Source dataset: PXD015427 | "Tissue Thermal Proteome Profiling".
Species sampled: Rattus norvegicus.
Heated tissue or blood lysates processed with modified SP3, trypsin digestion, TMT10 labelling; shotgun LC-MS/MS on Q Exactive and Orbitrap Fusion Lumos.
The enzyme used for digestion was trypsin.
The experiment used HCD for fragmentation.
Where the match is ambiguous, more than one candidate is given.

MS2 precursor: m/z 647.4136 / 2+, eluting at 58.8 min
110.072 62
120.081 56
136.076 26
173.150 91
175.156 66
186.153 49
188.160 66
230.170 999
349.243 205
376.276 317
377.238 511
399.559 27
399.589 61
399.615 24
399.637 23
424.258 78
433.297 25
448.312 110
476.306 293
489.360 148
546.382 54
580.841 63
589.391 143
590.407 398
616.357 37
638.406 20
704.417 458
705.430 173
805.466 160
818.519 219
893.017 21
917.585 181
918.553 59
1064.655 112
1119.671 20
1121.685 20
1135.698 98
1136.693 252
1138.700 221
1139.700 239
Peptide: [+229.1629]-FVLDTLK[+229.1629]
Probability: 0.99
Mods: a TMT 6/10/11-plex tag on the N-terminus and a TMT 6/10/11-plex tag on K7 | Molecular formula: C56[13C]8H106N10[15N]2O15 | Monoisotopic mass: 1292.8110 Da | Precursor error: +1.3 ppm | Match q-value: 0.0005 | Species: Rattus norvegicus | Precursor neutral mass: 1292.813 Da | Order not shown by the fragments: none
Fragment assignments:
- y1, 376.276
- y2, 489.360
- y3, 590.407
- y4, 705.430
- y5, 818.519
- y6, 917.585
- b1, 377.238
- b2, 476.306
- b3, 589.391
- b4, 704.417
- b5, 805.466
- b6, 918.553
- a1, 349.243
- a2, 448.312
- prec-H2O(2+), 638.406
- imm(F), 120.081
- tag ion, 230.170